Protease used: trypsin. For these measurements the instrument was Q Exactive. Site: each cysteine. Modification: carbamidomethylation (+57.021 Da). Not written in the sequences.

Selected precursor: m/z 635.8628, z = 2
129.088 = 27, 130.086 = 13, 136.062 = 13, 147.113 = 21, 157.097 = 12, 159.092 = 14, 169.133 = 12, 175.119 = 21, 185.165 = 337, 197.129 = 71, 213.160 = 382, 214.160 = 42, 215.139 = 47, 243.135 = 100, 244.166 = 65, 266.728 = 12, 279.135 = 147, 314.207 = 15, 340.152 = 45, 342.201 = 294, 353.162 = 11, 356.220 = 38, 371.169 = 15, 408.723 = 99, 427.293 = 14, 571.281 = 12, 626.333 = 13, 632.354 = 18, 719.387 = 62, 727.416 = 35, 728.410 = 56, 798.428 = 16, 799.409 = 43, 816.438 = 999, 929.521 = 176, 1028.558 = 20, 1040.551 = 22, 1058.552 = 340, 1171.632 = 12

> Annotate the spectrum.
175.119 y1 +R, 632.354 y5, 719.387 y6 +S, 816.438 y7 +P, 408.723 y7²⁺, 929.521 y8 +L, 1058.552 y9 +E, 213.160 b2 +VL, 342.201 b3 +E, 798.428 y7-H2O, 799.409 y7-NH3, 1040.551 y9-H2O, 185.165 a2, 314.207 a3, 215.139 internal LE-CO, 243.135 internal LE, 356.220 internal LEL, 159.092 immonium W

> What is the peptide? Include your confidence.
#1 VLELPSTGWLR | very strong

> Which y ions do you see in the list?
y1, y5, y6, y7, y8 and y9.

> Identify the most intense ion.
m/z 816.438 is labelled y7, which refers to the last 7 residues (PSTGWLR), charge 1+.